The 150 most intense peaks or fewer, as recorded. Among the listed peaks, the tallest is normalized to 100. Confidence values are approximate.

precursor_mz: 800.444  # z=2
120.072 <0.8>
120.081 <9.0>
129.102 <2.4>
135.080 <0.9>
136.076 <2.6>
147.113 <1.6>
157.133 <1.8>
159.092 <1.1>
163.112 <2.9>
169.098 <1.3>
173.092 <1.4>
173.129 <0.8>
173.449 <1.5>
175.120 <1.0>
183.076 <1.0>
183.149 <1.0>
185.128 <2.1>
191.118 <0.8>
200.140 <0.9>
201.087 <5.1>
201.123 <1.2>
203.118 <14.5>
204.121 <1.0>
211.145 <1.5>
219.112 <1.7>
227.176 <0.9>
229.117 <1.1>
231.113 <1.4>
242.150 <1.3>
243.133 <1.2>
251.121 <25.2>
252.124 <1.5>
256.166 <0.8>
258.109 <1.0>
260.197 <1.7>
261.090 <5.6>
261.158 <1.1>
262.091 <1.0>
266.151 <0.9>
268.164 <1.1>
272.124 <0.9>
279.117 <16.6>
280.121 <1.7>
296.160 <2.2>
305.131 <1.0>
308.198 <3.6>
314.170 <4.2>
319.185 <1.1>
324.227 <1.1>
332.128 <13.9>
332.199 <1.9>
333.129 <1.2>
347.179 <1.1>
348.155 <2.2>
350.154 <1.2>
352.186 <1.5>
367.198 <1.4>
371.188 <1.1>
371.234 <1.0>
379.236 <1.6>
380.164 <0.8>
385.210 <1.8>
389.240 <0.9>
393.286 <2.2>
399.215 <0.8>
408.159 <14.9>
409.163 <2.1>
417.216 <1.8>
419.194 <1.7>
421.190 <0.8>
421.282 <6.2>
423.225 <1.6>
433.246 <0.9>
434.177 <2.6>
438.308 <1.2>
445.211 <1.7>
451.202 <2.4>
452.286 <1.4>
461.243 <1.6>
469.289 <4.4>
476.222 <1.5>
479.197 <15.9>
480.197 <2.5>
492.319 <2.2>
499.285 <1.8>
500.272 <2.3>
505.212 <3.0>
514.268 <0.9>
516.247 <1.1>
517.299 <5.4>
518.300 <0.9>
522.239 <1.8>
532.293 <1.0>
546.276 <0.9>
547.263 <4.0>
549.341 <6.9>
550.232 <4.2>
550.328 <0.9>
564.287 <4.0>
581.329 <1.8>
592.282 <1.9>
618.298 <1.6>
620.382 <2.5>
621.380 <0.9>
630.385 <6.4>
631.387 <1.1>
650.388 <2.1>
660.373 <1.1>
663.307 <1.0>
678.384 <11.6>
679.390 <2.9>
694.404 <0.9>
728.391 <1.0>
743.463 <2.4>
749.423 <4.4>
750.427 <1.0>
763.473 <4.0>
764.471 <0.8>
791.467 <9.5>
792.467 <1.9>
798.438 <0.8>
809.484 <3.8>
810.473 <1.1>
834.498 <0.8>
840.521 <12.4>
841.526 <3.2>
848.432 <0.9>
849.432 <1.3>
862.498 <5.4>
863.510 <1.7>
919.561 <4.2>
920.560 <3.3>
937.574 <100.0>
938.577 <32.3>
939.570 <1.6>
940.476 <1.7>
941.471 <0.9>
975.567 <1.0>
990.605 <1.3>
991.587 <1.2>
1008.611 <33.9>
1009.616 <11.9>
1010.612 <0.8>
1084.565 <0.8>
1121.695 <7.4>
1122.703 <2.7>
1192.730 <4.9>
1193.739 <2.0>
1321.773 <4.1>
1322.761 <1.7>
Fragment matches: 147.11 y1 +K, 260.20 y2 +L, 389.24 y3 +E, 517.30 y4 +Q, 630.39 y5 +L, 743.46 y6 +L, 840.52 y7 +P, 937.57 y8 +P, 469.29 y8^2+, 1008.61 y9 +A, 1121.70 y10 +I, 1192.73 y11 +A, 1321.77 y12 +E, 279.12 b2 +FM, 408.16 b3 +E, 479.20 b4 +A, 592.28 b5 +I, 129.10 y1-18, 499.29 y4-18, 500.27 y4-17, 919.56 y8-18, 990.61 y9-18, 991.59 y9-17, 251.12 a2, 380.16 a3, 451.20 a4, 564.29 a5, 157.13 int(AI-28), 169.10 int(AP), 173.09 int(EA-28), 183.08 int(EA-18), 183.15 int(PL-28), 185.13 int(AI), 201.09 int(EA), 211.15 int(PL), 227.18 int(LL), 242.15 int(LQ), 243.13 int(EL), 256.17 int(AIA), 258.11 int(QE), 261.09 int(ME), 266.15 int(APP), 296.16 int(EAI-18), 308.20 int(PPL), 314.17 int(EAI), 324.23 int(PLL), 332.13 int(MEA), 379.24 int(IAPP), 385.21 int(EAIA), 421.28 int(PPLL), 445.21 int(MEAI), 452.29 int(PLLQ), 549.34 int(PPLLQ), 581.33 int(PLLQE), 678.38 int(PPLLQE), 120.08 Imm-F, 252.12 a2 isotope, 262.09 int(ME) isotope, 280.12 b2 isotope, 333.13 int(MEA) isotope, 409.16 b3 isotope, 480.20 b4 isotope, 518.30 y4 isotope, 631.39 y5 isotope, 679.39 int(PPLLQE) isotope, 841.53 y7 isotope, 920.56 y8-18 isotope, 938.58 y8 isotope, 1009.62 y9 isotope, 1010.61 y9 2nd isotope, 1122.70 y10 isotope, 1193.74 y11 isotope
Candidate peptides:
* FMEAIAPPLLQELK (0.99)
PTMs: none
Molecular formula: C75H122N16O20S
Theoretical neutral mass: 1598.8742 Da
Explained intensity: 76%
From protein: Fatty acid synthase (FASN, P49327)
Protein's organism: Homo sapiens
Observed mass: 1598.873 Da
Peptide ends: one end was not made by the enzyme
Order not shown by the fragments: F1-M2

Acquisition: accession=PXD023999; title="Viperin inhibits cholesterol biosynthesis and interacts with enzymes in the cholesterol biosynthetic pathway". The sample under study is from Homo sapiens. Experimental condition: strain: HEK293T; material: cells; genotype: 3x-FLAG-viperin overexpression; treatment: anti-FLAG pull-down; extract: anti-FLAG immunoprecipitation. Proteins were proteolysed with trypsin. Instrument = Orbitrap Fusion; fragmentation = HCD.